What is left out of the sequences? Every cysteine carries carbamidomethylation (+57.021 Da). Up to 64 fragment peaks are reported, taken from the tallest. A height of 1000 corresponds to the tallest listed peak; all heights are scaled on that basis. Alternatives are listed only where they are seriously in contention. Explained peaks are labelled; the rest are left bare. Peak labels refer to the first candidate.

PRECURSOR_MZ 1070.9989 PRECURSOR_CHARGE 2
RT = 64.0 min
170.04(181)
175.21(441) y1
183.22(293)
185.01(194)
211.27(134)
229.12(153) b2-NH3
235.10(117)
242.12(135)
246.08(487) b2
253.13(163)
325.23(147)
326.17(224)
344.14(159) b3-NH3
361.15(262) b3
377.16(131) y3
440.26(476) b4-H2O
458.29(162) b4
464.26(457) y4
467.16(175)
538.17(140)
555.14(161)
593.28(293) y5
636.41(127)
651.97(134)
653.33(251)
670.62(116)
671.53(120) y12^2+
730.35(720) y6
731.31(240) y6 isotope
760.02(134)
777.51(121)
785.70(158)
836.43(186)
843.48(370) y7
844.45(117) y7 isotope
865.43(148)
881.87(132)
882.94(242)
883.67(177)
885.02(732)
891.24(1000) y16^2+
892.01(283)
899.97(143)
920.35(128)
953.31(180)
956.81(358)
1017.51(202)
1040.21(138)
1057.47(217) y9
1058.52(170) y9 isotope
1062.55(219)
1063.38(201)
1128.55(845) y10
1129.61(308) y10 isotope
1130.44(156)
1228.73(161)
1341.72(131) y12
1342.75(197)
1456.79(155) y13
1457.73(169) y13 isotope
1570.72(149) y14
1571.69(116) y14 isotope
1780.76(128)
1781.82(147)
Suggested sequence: NMDPLNDNVATLLHQ(deam)SSDR (high, 99%)
Modified residues: deamidation on Q15
Elemental formula: C87H141N27O34S
Monoisotopic mass: 2139.9855 Da
Precursor error: -1.0 ppm
Share of listed intensity explained: 52%
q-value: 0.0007
Taxon: Homo sapiens

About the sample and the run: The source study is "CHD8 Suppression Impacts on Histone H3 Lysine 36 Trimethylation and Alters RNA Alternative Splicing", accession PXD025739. This sample is of Homo sapiens origin. Recorded for this sample: strain: iPSC-derived neural progenitor line GM8330-8; material: nuclear fraction; treatment: CHD8 immunoprecipitation (antibody NB100-60418, C-terminal); extract: co-immunoprecipitate, in-gel trypsin digest. Digestion enzyme: trypsin. Fragmentation was carried out by HCD, with Orbitrap Fusion as the instrument. Fragment m/z values are accurate only to about 0.5.